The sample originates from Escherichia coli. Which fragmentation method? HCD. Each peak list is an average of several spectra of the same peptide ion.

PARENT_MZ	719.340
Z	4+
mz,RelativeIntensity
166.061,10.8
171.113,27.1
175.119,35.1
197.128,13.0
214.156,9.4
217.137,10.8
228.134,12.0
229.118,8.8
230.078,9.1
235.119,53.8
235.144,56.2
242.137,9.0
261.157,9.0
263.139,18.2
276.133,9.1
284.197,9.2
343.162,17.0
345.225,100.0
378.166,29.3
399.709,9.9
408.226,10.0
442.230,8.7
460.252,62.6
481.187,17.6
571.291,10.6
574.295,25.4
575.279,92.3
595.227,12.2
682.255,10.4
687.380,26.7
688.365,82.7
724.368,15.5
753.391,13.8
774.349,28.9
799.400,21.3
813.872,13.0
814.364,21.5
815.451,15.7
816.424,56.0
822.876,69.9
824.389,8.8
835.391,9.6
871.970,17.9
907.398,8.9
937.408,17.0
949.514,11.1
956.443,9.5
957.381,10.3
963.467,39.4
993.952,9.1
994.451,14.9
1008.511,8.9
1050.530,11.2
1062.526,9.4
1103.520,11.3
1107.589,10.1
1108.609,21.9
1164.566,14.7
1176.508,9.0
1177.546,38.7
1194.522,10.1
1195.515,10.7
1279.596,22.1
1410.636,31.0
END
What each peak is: y1+ (175.119) | y3+ (345.225) | y7+ (753.391) | y9+ (949.514) | b2+ (229.118) | b3+ (343.162) | b4+ (442.230)
Top hit: IDNVLVC[Carbamidomethyl]PN[Deamidated]SN[Deamidated]C[Carbamidomethyl]ISHAEPVSSSFAVR
Confidence: 0.90
Modified residues: carbamidomethylation on C7, deamidation on N9, deamidation on N11 and carbamidomethylation on C12
Stretches of unproven order: I1-D2, L5-E17, P18-V19, S20-F23, A24-V25